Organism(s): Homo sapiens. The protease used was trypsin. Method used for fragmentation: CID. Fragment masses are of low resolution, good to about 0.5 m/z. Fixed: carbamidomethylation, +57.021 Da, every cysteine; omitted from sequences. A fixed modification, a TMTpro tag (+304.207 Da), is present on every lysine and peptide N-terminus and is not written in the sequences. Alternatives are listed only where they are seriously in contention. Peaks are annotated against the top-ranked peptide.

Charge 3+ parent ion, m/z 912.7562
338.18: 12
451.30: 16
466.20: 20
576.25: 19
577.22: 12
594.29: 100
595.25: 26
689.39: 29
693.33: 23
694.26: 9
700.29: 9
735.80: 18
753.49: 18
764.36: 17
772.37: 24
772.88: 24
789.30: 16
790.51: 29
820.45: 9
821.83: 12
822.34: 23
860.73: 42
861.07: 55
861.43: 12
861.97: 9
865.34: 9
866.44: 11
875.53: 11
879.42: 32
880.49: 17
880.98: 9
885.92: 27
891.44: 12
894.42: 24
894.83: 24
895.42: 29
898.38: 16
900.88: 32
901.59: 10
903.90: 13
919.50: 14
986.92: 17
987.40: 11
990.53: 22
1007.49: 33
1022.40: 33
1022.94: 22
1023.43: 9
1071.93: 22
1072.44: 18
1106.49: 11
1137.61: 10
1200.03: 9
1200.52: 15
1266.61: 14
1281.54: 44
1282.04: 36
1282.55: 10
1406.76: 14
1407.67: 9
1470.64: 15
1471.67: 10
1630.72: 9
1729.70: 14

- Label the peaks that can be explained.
  338.18 = y2 +YR; 466.20 = y3 +Q; 594.29 = y4 +Q; 693.33 = y5 +V; 764.36 = y6 +A; 879.42 = y7 +D; 1007.49 = y8 +Q; 1106.49 = y9 +V; 1266.61 = y10 +C; 689.39 = b4; 790.51 = b5 +T; 919.50 = b6 +E; 990.53 = b7 +A; 1137.61 = b8 +M[Oxidation]; 700.29 = b10²⁺ +M[Oxidation]D; 1470.64 = b11 +A; 735.80 = b11²⁺; 1630.72 = b12 +C; 986.92 = b15²⁺ +VQD; 1022.40 = b16²⁺ +A; 1200.52 = b19²⁺ +VQQ; 1281.54 = b20²⁺ +Y; 861.43 = y7-H2O; 772.37 = b5-H2O; 576.25 = b3 or y4-H2O; 900.88 = y15-H2O²⁺ or y15-NH3²⁺; 1071.93 = b17²⁺ or y18-H2O²⁺; 1729.70 = b13 or y14-NH3; 595.25 = y4 iso1; 694.26 = y5 iso1; 880.49 = y7 iso1; 1471.67 = b11 iso1

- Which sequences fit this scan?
  DGVLTEAM[Oxidation]M[Oxidation]DACVQDAVQQYR - 99%